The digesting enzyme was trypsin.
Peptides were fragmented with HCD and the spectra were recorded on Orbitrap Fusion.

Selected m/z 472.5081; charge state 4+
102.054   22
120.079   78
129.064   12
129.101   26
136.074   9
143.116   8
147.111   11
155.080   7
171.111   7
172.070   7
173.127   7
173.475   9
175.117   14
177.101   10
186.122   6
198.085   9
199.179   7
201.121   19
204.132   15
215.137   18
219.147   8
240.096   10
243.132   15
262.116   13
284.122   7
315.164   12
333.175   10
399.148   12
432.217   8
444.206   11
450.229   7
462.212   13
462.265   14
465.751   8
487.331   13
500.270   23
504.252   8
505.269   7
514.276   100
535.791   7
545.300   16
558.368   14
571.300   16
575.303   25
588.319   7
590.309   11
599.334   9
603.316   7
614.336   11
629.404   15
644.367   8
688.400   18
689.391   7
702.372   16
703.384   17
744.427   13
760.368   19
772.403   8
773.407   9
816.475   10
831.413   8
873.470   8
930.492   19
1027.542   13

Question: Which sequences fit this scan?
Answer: KKLEEVTGNAELLEEGK - very strong

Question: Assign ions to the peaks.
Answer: 102.054 [imm E]; 129.101 [b2^2]; 147.111 [y1]; 186.122 [y2-H2O]; 204.132 [y2]; 315.164 [y3-H2O]; 333.175 [y3]; 444.206 [y4-H2O]; 462.212 [y4]; 500.270 [b9^2]; 535.791 [b10^2]; 575.303 [y5]

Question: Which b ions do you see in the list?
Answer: b2, b9 and b10.

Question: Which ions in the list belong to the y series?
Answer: y1, y2, y3, y4 and y5.

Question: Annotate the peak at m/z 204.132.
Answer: The m/z 204.132 peak is y2, meaning the last 2 residues (GK), charge 1+.